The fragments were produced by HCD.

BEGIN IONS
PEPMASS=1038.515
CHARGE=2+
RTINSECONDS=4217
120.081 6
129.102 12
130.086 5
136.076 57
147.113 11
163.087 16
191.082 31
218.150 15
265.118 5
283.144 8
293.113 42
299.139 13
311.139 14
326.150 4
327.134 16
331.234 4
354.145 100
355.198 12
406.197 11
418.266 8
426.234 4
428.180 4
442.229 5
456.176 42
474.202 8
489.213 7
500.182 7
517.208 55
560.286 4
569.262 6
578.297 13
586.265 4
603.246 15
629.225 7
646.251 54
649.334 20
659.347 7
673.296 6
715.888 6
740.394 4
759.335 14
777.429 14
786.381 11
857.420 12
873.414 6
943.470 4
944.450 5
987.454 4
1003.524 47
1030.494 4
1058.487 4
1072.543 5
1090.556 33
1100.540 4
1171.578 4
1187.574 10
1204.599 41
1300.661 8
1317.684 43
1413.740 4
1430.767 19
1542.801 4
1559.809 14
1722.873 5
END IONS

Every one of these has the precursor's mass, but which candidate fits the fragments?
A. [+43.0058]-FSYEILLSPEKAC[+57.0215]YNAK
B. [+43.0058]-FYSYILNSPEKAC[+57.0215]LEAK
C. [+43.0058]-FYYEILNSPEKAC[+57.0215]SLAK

C, that is, [+43.0058]-FYYEILNSPEKAC[+57.0215]SLAK. b and y ions matched: 4 for A, 7 for B and 22 for C.

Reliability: confident
Peak assignments: {"y1": 147.113, "y2": 218.150, "y3": 331.234, "y4": 418.266, "y5": 578.297, "y6": 649.334, "y7": 777.429, "y9": 1003.524, "y10": 1090.556, "y11": 1204.599, "y12": 1317.684, "y12²⁺": 659.347, "y13": 1430.767, "y13²⁺": 715.888, "y14": 1559.809, "y15": 1722.873, "y16²⁺": 943.470, "b1": 191.082, "b2": 354.145, "b3": 517.208, "b4": 646.251, "b5": 759.335, "y1-H2O": 129.102, "y1-NH3": 130.086, "y5-H2O": 560.286, "y10-H2O": 1072.543, "y11-NH3": 1187.574, "y12-NH3": 1300.661, "y13-NH3": 1413.740, "a1": 163.087, "a2": 326.150, "a3": 489.213, "YE-CO internal": 265.118, "YE internal": 293.113, "YY-CO internal": 299.139, "YY internal": 327.134, "PEK internal": 355.198, "YEI internal": 406.197, "PEKA internal": 426.234, "NSPE internal": 428.180, "SPEK internal": 442.229, "YYE internal": 456.176, "YYEI internal": 569.262, "PEKAC[+57.0215] internal": 586.265, "PEKAC[+57.0215]S internal": 673.296, "immonium F": 120.081, "immonium Y": 136.076}